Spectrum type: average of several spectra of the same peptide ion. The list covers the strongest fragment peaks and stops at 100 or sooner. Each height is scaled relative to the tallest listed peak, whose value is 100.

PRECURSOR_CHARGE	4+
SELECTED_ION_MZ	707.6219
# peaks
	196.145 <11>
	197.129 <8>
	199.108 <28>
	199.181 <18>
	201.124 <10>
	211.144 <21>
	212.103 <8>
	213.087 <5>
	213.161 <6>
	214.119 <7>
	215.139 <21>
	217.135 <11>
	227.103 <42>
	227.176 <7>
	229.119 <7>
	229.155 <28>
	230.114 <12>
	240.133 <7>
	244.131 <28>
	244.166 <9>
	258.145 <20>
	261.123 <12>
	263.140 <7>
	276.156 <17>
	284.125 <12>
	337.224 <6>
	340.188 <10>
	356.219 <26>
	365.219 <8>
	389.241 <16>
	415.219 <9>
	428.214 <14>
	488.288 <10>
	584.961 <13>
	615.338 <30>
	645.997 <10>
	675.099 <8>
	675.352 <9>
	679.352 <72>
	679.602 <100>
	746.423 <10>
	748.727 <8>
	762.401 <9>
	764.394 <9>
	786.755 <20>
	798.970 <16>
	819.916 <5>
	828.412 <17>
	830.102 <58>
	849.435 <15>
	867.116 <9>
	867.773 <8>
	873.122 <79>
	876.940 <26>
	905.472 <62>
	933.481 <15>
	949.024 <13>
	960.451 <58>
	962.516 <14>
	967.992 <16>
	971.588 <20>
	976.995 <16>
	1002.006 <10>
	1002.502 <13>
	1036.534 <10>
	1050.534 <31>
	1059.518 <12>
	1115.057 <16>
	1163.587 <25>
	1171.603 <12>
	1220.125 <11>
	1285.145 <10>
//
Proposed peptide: LPEMINSVRGDRSPVVDISFPEIEK [probable, 90%]
PTMs: none
Formula: C124H203N33O40S
Source protein: tRNA-2-methylthio-N(6)-dimethylallyladenosine synthase (miaB, P0AEI1)
Residues: 111-135
Protein's organism: Escherichia coli
Peaks accounted for: 211.144 -> b(2); 258.145 -> y(2)-18; 276.156 -> y(2); 340.188 -> b(3); 389.241 -> y(3); 415.219 -> internal VDIS; 615.338 -> y(5); 679.352 -> y(24)^4+; 679.602 -> y(24)^4+ M+1; 748.727 -> y(20)^3+; 762.401 -> y(6); 830.102 -> y(22)^3+; 849.435 -> y(7); 873.122 -> y(23)^3+; 905.472 -> y(24)^3+; 933.481 -> b(17)^2+; 962.516 -> y(8); 1220.125 -> b(22)^2+

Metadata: Sample origin: Escherichia coli. For these spectra the fragmentation method was HCD.